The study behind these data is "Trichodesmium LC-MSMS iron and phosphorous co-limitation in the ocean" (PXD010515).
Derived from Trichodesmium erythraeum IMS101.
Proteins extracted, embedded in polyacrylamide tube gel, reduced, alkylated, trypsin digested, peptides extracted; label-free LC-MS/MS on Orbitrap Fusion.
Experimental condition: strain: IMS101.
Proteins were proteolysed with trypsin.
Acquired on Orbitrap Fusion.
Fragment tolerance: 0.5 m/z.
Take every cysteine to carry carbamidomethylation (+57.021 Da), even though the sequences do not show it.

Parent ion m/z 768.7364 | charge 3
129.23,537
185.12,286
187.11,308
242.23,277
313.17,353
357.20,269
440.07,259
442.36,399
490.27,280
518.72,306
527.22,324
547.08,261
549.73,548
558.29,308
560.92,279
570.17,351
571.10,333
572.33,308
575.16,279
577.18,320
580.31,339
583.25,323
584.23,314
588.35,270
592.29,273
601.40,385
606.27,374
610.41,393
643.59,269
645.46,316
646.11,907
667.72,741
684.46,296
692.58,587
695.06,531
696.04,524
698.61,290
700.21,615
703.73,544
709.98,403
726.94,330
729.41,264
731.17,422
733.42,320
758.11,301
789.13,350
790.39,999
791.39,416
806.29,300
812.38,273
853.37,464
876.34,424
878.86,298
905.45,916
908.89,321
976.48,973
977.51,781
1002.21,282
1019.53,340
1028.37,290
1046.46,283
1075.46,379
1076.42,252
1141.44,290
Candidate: KISINKDN(deam)TTIVADGGTAEEVK
Posterior probability: 70%
Next best: KISIN(deam)KDNTTIVADGGTAEEVK (20%)
Protein match: Chaperonin GroEL 1 (groEL1, Q119S1); Location: 320-341; Taxon: Trichodesmium erythraeum; Neutral mass: 2303.187 Da
Explained peaks (top candidate):
242.23: b2
357.20: y3-18
442.36: b4
645.46: y13^2
684.46: b6
733.42: y7
758.11: b14^2
790.39: y8
791.39: y8 M+1
905.45: y9
976.48: y10
1075.46: y11
1076.42: y11 M+1